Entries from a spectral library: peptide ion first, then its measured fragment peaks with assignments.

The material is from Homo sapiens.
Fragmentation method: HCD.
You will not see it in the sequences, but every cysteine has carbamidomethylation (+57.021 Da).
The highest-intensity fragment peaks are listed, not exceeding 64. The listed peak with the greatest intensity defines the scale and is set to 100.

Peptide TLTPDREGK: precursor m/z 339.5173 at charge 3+
> 110.072|2
> 111.118|5
> 120.081|18
> 129.103|9 y(1)-H2O
> 130.087|2 y(1)-NH3
> 142.123|5
> 143.119|5
> 147.114|2 y(1)
> 152.108|2
> 169.135|3
> 171.114|4 int TP-CO
> 177.103|2
> 178.106|6
> 186.125|2 y(2)-H2O
> 187.145|100 a(2)
> 191.067|2
> 192.071|4
> 199.109|2 int TP
> 204.135|10 y(2)
> 205.098|5
> 206.101|13
> 213.088|2 int PD
> 215.140|19 b(2)
> 221.154|2
> 223.978|6
> 241.988|31
> 245.143|1 y(4)²⁺
> 250.988|21
> 284.011|2
> 287.136|2
> 299.295|2
> 313.164|4
> 319.166|2
> 319.501|2
> 329.194|2
> 333.515|6 prec-H2O³⁺
> 342.178|8 y(6)-H2O²⁺
> 342.674|7 y(6)-NH3²⁺
> 351.183|79 y(6)²⁺
> 361.186|2
> 369.188|2 int PDR
> 379.693|13
> 392.701|10 y(7)-H2O²⁺
> 401.708|49 y(7)²⁺
> 406.699|7
> 449.245|5 y(8)-H2O²⁺
> 470.239|2 int TPDR
> 476.213|4
> 478.246|5
> 483.343|2
> 489.280|7 y(4)
> 498.233|3 int PDRE
> 555.254|3 int PDREG
> 573.265|9
> 586.292|3 y(5)-H2O
> 587.285|7 y(5)-NH3
> 599.284|4
> 604.307|23 y(5)
> 656.303|4
> 674.310|4
> 683.351|3 y(6)-H2O
> 701.359|40 y(6)
> 812.392|2
> 1049.702|2
Certainty: confident, 99%

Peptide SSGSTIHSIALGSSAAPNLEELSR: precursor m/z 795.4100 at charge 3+
> 157.062|3 b(2)-H2O
> 157.135|2 int IA-CO
> 175.073|3 b(2)
> 175.120|3 y(1)
> 185.130|2 int IA
> 196.073|3
> 212.105|8 int PN
> 214.083|3 b(3)-H2O
> 228.100|2
> 239.116|2
> 262.153|3 y(2)
> 285.121|3
> 288.206|2
> 309.157|2
> 325.189|3 int PNL
> 369.143|4
> 375.239|3 y(3)
> 454.234|3 int PNLE
> 470.748|4 y(8)-NH3²⁺
> 471.244|5 b(10)²⁺
> 479.257|35 y(8)²⁺
> 504.283|9 y(4)
> 505.280|2
> 514.778|8 y(9)²⁺
> 518.781|2 b(11)-H2O²⁺
> 527.781|4 b(11)²⁺
> 538.284|3
> 542.297|3
> 547.286|5 b(12)-H2O²⁺
> 556.294|5 b(12)²⁺
> 590.805|4 b(13)-H2O²⁺
> 599.813|3 b(13)²⁺
> 608.827|4
> 625.317|13
> 633.323|10 y(5)
> 651.827|2
> 660.840|4
> 669.848|4 b(15)-H2O²⁺
> 670.330|5 b(7)
> 696.357|2 int PNLEEL
> 746.411|7 y(6)
> 757.351|4 b(8)
> 786.388|5
> 852.426|5 b(9)-H2O
> 854.440|2
> 860.453|8 y(7)
> 870.438|5 b(9)
> 923.464|3 b(10)-H2O
> 940.482|4 y(8)-NH3
> 941.478|19 b(10)
> 957.508|100 y(8)
> 967.506|2
> 978.469|3
> 1028.546|21 y(9)
> 1054.566|9 b(11)
> 1091.562|3
> 1099.584|10 y(10)
> 1100.574|4
> 1111.580|5 b(12)
> 1186.622|4 y(11)
> 1216.646|2
> 1330.673|3 y(13)
> 1339.690|2
> 1427.722|5 b(16)
Certainty: confident, 99%